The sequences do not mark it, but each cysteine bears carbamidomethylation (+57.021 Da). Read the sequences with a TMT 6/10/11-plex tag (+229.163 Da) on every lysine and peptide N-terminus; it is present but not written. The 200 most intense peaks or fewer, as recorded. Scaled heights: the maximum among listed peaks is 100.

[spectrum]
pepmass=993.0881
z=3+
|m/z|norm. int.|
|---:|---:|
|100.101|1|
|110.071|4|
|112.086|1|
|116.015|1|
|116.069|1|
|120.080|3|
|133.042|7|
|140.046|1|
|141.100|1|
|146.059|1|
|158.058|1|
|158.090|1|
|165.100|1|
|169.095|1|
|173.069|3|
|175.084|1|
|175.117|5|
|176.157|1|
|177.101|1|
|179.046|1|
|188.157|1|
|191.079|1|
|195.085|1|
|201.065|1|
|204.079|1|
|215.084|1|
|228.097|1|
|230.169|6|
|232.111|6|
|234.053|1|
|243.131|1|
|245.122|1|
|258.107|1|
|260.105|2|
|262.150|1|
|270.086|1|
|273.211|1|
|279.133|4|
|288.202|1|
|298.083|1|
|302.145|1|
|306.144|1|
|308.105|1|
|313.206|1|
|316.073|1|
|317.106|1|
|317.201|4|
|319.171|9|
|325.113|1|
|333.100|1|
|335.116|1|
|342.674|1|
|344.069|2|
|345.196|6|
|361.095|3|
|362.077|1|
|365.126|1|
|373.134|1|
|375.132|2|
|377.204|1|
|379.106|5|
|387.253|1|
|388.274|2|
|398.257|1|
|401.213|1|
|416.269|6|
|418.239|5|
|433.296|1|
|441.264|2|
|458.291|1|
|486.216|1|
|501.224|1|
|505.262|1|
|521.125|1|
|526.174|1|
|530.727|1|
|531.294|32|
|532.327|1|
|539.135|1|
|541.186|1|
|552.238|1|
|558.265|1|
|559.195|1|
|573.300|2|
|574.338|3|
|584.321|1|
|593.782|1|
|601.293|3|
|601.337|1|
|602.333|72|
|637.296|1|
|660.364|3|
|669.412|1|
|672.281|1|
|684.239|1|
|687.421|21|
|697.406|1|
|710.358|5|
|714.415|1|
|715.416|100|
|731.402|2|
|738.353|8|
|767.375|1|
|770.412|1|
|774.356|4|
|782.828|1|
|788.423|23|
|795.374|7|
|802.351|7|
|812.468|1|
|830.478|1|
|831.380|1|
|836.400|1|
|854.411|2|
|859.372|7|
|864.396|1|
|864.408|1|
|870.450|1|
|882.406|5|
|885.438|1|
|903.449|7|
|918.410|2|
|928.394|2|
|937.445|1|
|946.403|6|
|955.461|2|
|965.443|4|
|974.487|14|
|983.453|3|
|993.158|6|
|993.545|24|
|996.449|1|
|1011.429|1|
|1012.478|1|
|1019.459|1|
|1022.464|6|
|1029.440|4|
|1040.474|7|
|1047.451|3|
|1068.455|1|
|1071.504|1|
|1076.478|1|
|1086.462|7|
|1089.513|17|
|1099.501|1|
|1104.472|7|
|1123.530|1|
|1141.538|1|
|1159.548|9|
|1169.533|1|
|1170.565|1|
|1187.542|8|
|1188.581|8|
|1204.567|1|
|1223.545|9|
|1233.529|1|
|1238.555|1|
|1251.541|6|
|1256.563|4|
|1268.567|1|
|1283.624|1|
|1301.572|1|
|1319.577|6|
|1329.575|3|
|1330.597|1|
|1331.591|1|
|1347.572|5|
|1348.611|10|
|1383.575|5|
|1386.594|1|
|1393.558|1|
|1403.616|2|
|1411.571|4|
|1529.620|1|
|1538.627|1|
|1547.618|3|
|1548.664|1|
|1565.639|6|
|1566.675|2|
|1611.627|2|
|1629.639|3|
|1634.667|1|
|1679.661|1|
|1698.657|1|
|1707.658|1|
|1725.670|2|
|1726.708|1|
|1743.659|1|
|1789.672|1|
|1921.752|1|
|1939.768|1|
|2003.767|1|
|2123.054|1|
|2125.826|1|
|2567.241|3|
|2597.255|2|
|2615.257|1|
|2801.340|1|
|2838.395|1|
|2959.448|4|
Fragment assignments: 175.117 -> y1; 262.150 -> y2; 319.171 -> y3; 418.239 -> y4; 660.364 -> y6; 731.402 -> y7; 788.423 -> y8; 903.449 -> y9; 974.487 -> y10; 1089.513 -> y11; 1188.581 -> y12; 1348.611 -> y13; 1566.675 -> y14; 1726.708 -> y15; 377.204 -> b1; 505.262 -> b2; 802.351 -> b4; 859.372 -> b5; 946.403 -> b6; 1047.451 -> b7; 1104.472 -> b8; 1251.541 -> b9; 1411.571 -> b10; 1629.639 -> b11; 1789.672 -> b12; 2003.767 -> b14; 158.090 -> y1-17; 245.122 -> y2-17; 302.145 -> y3-17; 401.213 -> y4-17; 770.412 -> y8-18; 885.438 -> y9-18; 1071.504 -> y11-18; 1170.565 -> y12-18; 1330.597 -> y13-18; 1331.591 -> y13-17; 1548.664 -> y14-18; 441.264 -> b2-64; 601.293 -> b3-64; 738.353 -> b4-64; 795.374 -> b5-64; 882.406 -> b6-64; 928.394 -> b6-18; 983.453 -> b7-64; 1029.440 -> b7-18; 1040.474 -> b8-64; 1086.462 -> b8-18; 1187.542 -> b9-64; 1233.529 -> b9-18; 1347.572 -> b10-64; 1393.558 -> b10-18; 1565.639 -> b11-64; 1611.627 -> b11-18; 1725.670 -> b12-64; 1939.768 -> b14-64; 2125.826 -> b16-64; 637.296 -> a3; 774.356 -> a4; 831.380 -> a5; 918.410 -> a6; 1019.459 -> a7; 1076.478 -> a8; 1223.545 -> a9; 1383.575 -> a10; 258.107 -> int(GAE); 306.144 -> int(TGF); 365.126 -> int(GFC); 373.134 -> int(DGAE); 375.132 -> int(CVD); 526.174 -> int(FCW[Dioxidation]); 539.135 -> int(CW[Dioxidation]C); 110.071 -> imm H; 112.086 -> imm R-17; 120.080 -> imm F; 133.042 -> imm C(cam); 230.169 -> whole tag
Best candidate: M[Oxidation]QCHGSTGFCW[Dioxidation]CVDADGAELVGSR (strong, 90%)
Calculated mass: 2976.2462 Da | Bonds covered: 21 of 23 | Protein match: Thyroglobulin type-1 domain-containing protein (NEMVEDRAFT_v1g113598, A7SCV6) | Precursor neutral mass: 2976.242 Da

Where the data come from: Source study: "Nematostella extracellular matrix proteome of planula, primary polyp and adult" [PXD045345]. This one is from Nematostella vectensis. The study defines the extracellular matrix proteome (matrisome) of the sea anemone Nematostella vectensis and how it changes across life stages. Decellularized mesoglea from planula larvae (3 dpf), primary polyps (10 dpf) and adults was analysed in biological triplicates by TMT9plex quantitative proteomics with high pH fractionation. The sample: material: decellularized mesoglea (extracellular matrix). Protease: trypsin. These spectra were measured on Q Exactive.